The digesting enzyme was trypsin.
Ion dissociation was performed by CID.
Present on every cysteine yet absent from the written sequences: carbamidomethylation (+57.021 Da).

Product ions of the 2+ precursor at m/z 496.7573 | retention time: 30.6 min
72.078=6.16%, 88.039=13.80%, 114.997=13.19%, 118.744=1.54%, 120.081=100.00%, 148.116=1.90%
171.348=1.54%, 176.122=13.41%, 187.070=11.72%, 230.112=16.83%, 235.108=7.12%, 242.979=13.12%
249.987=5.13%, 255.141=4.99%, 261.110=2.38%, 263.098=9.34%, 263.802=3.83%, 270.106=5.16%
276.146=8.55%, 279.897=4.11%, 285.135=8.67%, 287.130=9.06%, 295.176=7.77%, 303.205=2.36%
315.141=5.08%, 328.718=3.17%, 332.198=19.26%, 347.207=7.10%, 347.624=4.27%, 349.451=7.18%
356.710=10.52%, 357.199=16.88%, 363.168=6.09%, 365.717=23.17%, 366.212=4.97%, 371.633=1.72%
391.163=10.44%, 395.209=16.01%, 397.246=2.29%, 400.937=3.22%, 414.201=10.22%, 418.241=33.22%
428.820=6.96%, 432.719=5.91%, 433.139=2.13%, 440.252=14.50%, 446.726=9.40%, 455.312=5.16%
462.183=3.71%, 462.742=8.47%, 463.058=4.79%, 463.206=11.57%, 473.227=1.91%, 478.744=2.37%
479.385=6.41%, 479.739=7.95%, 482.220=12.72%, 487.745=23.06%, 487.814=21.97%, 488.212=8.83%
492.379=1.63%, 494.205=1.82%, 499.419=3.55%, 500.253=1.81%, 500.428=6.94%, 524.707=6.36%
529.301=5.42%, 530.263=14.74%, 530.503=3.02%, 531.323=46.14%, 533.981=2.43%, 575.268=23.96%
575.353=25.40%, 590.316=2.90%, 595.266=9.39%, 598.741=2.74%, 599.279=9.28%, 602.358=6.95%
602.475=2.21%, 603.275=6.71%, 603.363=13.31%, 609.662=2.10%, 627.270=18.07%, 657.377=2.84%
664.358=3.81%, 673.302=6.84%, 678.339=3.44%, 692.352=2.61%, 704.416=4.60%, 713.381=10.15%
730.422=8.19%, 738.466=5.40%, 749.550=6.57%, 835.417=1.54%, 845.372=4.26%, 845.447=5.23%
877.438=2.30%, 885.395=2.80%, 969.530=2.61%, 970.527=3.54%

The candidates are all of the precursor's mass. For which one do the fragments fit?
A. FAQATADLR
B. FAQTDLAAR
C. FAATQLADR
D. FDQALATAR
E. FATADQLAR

FDQALATAR, labeled D.

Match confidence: 0.90
Peak identities:
- 88.039: imm. D
- 120.081: imm. F
- 235.108: a2+
- 263.098: b2+
- 347.207: y3+
- 356.710: y7-H2O++
- 357.199: y7-NH3++
- 363.168: a3+
- 365.717: y7++
- 391.163: b3+
- 418.241: y4+
- 531.323: y5+
- 602.358: y6+
- 713.381: y7-NH3+
- 730.422: y7+
- 845.447: y8+